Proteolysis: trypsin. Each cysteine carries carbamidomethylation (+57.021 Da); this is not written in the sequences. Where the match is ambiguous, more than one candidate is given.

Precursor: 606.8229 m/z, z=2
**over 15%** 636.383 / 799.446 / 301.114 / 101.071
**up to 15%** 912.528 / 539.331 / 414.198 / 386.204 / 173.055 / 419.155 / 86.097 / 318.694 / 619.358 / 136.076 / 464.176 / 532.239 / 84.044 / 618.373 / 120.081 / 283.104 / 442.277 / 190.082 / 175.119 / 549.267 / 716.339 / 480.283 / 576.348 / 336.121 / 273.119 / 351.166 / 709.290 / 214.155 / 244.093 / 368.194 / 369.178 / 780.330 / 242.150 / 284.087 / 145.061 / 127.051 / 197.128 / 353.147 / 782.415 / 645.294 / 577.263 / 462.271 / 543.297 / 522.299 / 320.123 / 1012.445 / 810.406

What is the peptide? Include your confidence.
GDQIYPPGPIR
Confidence: firm, 99%

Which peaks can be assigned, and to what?
175.12 y1 +R, 442.28 y4 +GPI, 539.33 y5 +P, 636.38 y6 +P, 318.69 y6(2+), 799.45 y7 +Y, 912.53 y8 +I, 173.06 b2 +GD, 301.11 b3 +Q, 414.20 b4 +I, 577.26 b5 +Y, 522.30 y5-NH3, 619.36 y6-NH3, 782.42 y7-NH3, 283.10 b3-H2O, 284.09 b3-NH3, 145.06 a2, 273.12 a3, 386.20 a4, 549.27 a5, 214.16 internal QI-CO, 242.15 internal QI, 244.09 internal DQ, 462.27 internal PPGPI, 84.04 immonium Q-NH3, 86.10 immonium L/I, 101.07 immonium Q, 136.08 immonium Y

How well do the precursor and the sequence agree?
Against the calculated m/z of 606.8222, the error is +1.1 ppm.

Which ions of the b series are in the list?
b2, b3, b4 and b5.